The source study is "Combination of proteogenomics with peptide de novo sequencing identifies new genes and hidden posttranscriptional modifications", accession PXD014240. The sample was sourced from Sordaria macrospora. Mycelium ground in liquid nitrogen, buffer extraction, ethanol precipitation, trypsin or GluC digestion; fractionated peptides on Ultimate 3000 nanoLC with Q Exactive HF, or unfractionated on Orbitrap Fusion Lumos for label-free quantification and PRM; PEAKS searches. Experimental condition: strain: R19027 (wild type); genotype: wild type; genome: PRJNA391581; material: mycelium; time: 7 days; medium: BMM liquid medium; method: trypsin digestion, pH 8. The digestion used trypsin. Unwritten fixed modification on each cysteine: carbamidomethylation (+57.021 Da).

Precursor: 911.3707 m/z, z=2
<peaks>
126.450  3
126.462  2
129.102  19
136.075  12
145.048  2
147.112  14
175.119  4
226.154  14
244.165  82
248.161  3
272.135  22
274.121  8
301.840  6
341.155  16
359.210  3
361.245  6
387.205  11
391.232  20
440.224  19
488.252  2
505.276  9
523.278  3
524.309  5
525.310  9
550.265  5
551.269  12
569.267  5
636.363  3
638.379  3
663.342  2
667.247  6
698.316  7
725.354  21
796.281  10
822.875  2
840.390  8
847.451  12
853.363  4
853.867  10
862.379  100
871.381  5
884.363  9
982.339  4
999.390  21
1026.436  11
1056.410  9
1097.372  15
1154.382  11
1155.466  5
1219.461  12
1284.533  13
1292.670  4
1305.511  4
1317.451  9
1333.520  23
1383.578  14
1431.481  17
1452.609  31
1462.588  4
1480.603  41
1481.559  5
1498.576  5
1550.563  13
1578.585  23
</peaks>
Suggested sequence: RDS(+79.97)VEEGEDGYNFPK, 0.99
Modifications: phosphorylation on S3; Theoretical neutral mass: 1820.7254 Da; Precursor mass error: +0.8 ppm; Backbone bonds with an ion: 12 of 14; Protein's organism: Sordaria macrospora; Neutral mass: 1820.727 Da
Peak identities: y1-H2O+ (129.102), immonium Y (136.075), y1+ (147.112), y2-H2O+ (226.154), y2+ (244.165), b2+ (272.135), b3-H3PO4+ (341.155), y3+ (391.232), b4-H3PO4+ (440.224), y4-NH3+ (488.252), y4+ (505.276), b5-H3PO4+ (569.267), b5+ (667.247), b6-H3PO4+ (698.316), y6+ (725.354), b6+ (796.281), y7+ (840.390), prec-H3PO4++ (862.379), b8-H3PO4+ (884.363), b8+ (982.339), b9-H3PO4+ (999.390), y9+ (1026.436), b10-H3PO4+ (1056.410), b9+ (1097.372), b10+ (1154.382), y10+ (1155.466), b11-H3PO4+ (1219.461), y11+ (1284.533), b11+ (1317.451), b12-H3PO4+ (1333.520), y12+ (1383.578), b12+ (1431.481), y13-H3PO4+ (1452.609), b13-H3PO4+ (1480.603), a13+ (1550.563), b13+ (1578.585)